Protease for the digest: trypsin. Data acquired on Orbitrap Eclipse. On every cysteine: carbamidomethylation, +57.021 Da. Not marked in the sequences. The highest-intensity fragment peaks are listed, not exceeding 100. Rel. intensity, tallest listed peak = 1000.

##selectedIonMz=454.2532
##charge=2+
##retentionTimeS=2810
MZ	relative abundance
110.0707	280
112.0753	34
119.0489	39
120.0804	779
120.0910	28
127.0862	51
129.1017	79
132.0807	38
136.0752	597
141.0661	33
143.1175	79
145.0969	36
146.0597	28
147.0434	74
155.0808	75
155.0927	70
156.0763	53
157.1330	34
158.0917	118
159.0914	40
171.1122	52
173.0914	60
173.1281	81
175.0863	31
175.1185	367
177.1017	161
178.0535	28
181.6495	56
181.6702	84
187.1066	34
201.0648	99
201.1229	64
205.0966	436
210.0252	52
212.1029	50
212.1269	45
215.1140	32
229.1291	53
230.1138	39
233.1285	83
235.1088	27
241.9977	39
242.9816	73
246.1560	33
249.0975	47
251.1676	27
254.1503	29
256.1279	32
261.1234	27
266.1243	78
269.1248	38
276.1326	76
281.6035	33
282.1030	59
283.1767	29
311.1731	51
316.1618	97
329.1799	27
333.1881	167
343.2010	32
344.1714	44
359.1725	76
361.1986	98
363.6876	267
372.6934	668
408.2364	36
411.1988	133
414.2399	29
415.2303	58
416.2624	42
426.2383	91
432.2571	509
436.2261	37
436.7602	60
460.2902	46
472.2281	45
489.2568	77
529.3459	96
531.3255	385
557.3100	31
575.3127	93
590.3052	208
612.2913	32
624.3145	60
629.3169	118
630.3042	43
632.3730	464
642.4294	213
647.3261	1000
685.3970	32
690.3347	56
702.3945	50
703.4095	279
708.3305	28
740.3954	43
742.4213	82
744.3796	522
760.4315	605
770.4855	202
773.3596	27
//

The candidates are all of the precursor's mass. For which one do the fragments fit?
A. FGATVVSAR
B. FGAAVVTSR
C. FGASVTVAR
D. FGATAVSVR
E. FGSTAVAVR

Candidate A.

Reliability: 99%
Fragment matches: 175.1185: y(1)+, 246.1560: y(2)+, 333.1881: y(3)+, 432.2571: y(4)+, 531.3255: y(5)+, 632.3730: y(6)+, 703.4095: y(7)+, 760.4315: y(8)+, 205.0966: b(2)+, 276.1326: b(3)+, 575.3127: b(6)+, 158.0917: y(1)-NH3+, 229.1291: y(2)-NH3+, 316.1618: y(3)-NH3+, 415.2303: y(4)-NH3+, 685.3970: y(7)-H2O+, 343.2010: y(7)-H2O++, 742.4213: y(8)-H2O+, 359.1725: b(4)-H2O+, 557.3100: b(6)-H2O+, 177.1017: a(2)+, 212.1029: internal GAT-H2O, 230.1138: internal GAT, 329.1799: internal GATV, 120.0804: immonium F
Apparently also in the isolation window: YPGTQWR (2+), giving 261.1234: b(2)+, 361.1986: y(2)+, 489.2568: y(3)+, 590.3052: y(4)+, 647.3261: y(5)+, 744.3796: y(6)+